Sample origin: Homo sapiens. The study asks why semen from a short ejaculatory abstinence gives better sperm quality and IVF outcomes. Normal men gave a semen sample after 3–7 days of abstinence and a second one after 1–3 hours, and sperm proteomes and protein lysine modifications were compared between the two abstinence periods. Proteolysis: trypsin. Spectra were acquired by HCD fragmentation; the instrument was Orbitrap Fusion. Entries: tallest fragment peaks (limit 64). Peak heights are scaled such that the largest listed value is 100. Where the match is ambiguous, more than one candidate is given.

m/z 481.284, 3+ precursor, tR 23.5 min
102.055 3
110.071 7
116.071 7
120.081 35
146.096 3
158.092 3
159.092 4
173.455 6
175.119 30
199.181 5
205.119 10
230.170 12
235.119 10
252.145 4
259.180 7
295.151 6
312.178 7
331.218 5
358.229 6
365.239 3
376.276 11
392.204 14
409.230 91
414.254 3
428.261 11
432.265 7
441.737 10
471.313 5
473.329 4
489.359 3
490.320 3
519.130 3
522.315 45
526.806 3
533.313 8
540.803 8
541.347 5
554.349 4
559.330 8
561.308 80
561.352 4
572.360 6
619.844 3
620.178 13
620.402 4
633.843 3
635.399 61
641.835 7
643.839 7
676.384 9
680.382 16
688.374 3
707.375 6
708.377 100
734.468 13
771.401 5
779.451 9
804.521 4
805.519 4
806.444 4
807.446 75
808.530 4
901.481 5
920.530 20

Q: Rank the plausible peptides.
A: [TMT6plex]-TTEFVILPHR
Posterior probability: 99%

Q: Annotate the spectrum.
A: 175.119 y1 | 312.178 y2 | 409.230 y3 | 205.119 y3 2+ | 522.315 y4 | 635.399 y5 | 734.468 y6 | 331.218 b1 | 432.265 b2 | 561.308 b3 | 708.377 b4 | 807.446 b5 | 920.530 b6 | 158.092 y1-NH3 | 295.151 y2-NH3 | 392.204 y3-NH3 | 414.254 b2-H2O | 533.313 a3 | 680.382 a4 | 779.451 a5 | 235.119 PH internal | 102.055 imm. E | 110.071 imm. H | 120.081 imm. F | 230.170 whole tag

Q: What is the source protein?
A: Dynein axonemal heavy chain 6 (DNAH6, Q9C0G6), residues 1034 to 1043.

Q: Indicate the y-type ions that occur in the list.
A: y1, y2, y3, y4, y5 and y6.

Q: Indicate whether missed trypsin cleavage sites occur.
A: Zero missed sites.

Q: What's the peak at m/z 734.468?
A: m/z 734.468 represents y6, namely the last 6 residues (VILPHR), charge 1+.